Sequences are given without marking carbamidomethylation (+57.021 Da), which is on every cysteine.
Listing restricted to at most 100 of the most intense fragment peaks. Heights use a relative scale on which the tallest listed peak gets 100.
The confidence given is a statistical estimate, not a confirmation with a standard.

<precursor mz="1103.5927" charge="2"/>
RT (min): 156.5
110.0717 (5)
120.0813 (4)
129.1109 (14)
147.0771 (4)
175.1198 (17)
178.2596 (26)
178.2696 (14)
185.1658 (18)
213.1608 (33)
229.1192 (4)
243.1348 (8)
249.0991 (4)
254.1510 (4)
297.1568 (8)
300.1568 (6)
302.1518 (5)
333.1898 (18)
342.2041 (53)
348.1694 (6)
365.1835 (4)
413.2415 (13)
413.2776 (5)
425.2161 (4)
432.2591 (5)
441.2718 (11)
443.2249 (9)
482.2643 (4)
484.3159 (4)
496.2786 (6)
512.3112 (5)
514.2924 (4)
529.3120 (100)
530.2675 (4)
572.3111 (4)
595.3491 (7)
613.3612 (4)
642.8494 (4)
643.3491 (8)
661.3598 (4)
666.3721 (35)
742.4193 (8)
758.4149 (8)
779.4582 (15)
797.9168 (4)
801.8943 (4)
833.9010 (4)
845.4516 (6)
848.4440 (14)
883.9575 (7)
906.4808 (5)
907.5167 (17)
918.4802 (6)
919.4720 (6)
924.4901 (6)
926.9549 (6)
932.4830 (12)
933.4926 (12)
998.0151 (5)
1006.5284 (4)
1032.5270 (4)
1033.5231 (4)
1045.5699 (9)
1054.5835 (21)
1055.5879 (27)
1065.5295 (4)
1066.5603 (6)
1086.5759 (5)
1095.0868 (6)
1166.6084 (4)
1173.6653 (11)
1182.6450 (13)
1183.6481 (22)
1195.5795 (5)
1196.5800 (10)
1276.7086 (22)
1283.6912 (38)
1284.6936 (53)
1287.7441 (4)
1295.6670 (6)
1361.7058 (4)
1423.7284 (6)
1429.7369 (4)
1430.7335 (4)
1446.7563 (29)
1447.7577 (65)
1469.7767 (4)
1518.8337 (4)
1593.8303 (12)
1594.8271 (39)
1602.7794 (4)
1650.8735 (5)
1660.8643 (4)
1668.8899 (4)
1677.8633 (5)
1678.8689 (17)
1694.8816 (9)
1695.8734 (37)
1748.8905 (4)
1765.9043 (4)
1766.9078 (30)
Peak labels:
  175.1198 y1 +R
  333.1898 y3 +GT
  432.2591 y4 +V
  529.3120 y5 +P
  666.3721 y6 +H
  779.4582 y7 +L
  907.5167 y8 +Q
  1054.5835 y9 +F
  1182.6450 y10 +Q
  1283.6912 y11 +T
  1446.7563 y12 +Y
  1593.8303 y13 +F
  1694.8816 y14 +T
  1765.9043 y15 +A
  213.1608 b2 +VL
  342.2041 b3 +E
  441.2718 b4 +V
  512.3112 b5 +A
  613.3612 b6 +T
  1677.8633 b14
  1429.7369 y12-NH3
  1748.8905 y15-NH3
  595.3491 b6-H2O
  742.4193 b7-H2O
  1006.5284 b9-H2O
  185.1658 a2
  413.2776 a4
  484.3159 a5
  1095.0868 precursor-NH3 2+
  229.1192 internal-EV
  243.1348 internal-LE
  254.1510 internal-PVG
  300.1568 internal-EVA
  413.2415 internal-LEVA
  110.0717 H immonium
  120.0813 F immonium
  1055.5879 y9 isotope
  1284.6936 y11 isotope
  1430.7335 y12-NH3 isotope
Likeliest peptide: VLEVATFYTQFQLHPVGTR
Estimated confidence: firm
Calculated mass: 2205.1582 Da
Share of listed intensity explained: 52%
Bonds covered: 16 of 18
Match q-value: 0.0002
Species: Rhizobium etli
Neutral mass: 2205.171 Da
Order not shown by the fragments: V1-L2, G17-T18

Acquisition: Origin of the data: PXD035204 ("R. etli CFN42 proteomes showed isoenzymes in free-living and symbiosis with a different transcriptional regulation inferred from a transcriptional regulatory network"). The material is from Rhizobium etli CFN 42. Sample conditions: strain: CFN42; material: bacteroids from root nodules; setting: symbiosis with Phaseolus vulgaris; time: 18 days post-inoculation. Enzyme: trypsin. The instrument in this experiment was LTQ; ions were fragmented by HCD.